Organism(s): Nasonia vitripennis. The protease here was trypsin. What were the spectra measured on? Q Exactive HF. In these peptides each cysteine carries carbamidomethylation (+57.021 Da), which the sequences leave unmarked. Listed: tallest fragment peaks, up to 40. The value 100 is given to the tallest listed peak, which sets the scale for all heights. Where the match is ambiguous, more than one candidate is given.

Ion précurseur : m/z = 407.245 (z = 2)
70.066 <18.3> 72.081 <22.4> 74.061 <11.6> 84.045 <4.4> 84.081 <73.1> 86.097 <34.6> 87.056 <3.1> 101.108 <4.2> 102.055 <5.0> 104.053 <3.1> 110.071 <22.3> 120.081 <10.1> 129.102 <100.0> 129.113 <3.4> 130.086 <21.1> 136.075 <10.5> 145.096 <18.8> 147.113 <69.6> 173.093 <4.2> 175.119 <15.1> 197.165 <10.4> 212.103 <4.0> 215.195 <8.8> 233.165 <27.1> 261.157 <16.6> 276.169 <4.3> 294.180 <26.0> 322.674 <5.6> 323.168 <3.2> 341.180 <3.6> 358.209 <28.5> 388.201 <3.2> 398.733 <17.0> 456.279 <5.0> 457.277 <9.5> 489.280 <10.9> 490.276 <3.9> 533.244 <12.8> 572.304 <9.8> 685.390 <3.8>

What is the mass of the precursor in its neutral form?
812.475 Da; that is (m/z − 1.00728) times 2.

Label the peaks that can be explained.
imm(P) 70.066, imm(V) 72.081, imm(K-NH3) 84.081, imm(L/I) 86.097, imm(N) 87.056, a1 101.108, y1-H2O 129.102, y1-NH3 130.086, y1 147.113, y2 261.157, y3-NH3 341.180, y3 358.209, precursor-NH3^2+ 398.733, b4 456.279, y4 457.277, y5 572.304, y6 685.390

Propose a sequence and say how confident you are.
KIDVPNK
Match probability: 99%